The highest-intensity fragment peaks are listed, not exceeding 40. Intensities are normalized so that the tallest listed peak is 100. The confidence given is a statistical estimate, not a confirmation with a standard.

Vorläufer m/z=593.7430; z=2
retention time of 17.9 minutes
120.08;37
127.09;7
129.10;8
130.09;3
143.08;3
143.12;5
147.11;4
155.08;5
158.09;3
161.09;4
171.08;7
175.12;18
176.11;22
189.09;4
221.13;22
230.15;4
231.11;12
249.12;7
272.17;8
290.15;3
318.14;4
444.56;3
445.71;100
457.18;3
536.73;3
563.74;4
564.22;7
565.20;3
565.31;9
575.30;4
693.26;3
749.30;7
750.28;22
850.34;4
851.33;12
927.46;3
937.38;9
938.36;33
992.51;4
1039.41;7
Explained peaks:
175.12	y1 +R
290.15	y2 +D
564.22	y4 +C[Carbamidomethyl]N
693.26	y5 +Q[Deamidated]
750.28	y6 +G
851.33	y7 +T
938.36	y8 +S
1039.41	y9 +T
249.12	b2 +FT
158.09	y1-NH3
231.11	b2-H2O
318.14	b3-H2O
221.13	a2
161.09	TS-CO internal
171.08	TS-H2O internal
189.09	TS internal
120.08	imm F
Putative peptide: FTSTGQ[Deamidated]C[Carbamidomethyl]NDR
Estimated confidence: 0.70
Other possibilities: FTSTGQC[Carbamidomethyl]N[Deamidated]DR 0.30
Protein match: Fibrillin-1 (FBN1, P35555) | Location: 1841-1850 | Organism: Homo sapiens | Neutral mass: 1185.471 Da

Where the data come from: Sample species: Homo sapiens. Experimental condition: clinical group: histologically normal; time: adult; material: esophagus; extract: basic reversed-phase peptide fractionation; method: basic reversed-phase fractionation, LTQ Orbitrap Elite; fraction: 12. The protease here was trypsin. Acquired with HCD fragmentation.